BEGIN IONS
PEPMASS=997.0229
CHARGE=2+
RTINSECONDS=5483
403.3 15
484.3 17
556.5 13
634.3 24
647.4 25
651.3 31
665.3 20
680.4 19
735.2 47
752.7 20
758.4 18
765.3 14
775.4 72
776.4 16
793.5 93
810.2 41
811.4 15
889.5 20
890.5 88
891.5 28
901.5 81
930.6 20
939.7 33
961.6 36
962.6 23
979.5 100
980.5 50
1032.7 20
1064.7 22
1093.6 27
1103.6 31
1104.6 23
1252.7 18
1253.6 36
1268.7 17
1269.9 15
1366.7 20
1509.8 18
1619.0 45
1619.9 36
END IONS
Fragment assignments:
mz,ion
680.4,y7
793.5,y8
890.5,y9
961.6,y10
1032.7,y11
1619.0,y16
810.2,y16++
1103.6,b11
939.7,b19++
752.7,y15-H2O++
891.5,y9 M+1
962.6,y10 M+1
1104.6,b11 M+1
1619.9,y16 M+1
Top hit: AFGVPDTC[Carbamidomethyl]LAAPIGLGHLSP, very likely, 90%
Molecular formula: C90H141N23O26S
Mass error: +8.7 ppm
Intensity explained: 41%
Bond coverage: 7 of 19
From protein: acyl-CoA oxidase (MXAN_6432, Q1CYG7)
Organism: Myxococcus xanthus
Residues the ladder does not order: A1-V4, P5-L9, G14-S19

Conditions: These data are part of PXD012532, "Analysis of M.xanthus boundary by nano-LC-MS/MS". Taxonomy: Myxococcus xanthus DK 1622. Sample details: strain: DK1622; material: colony cells from interaction zone; medium: CTT agar (1.5%); pairing: wild type with wild type (non-boundary); genotype: wild type. The enzyme used for digestion was trypsin. For these measurements the instrument was LTQ Orbitrap Velos and fragmentation was done by CID. Fragment m/z values are accurate only to about 0.5.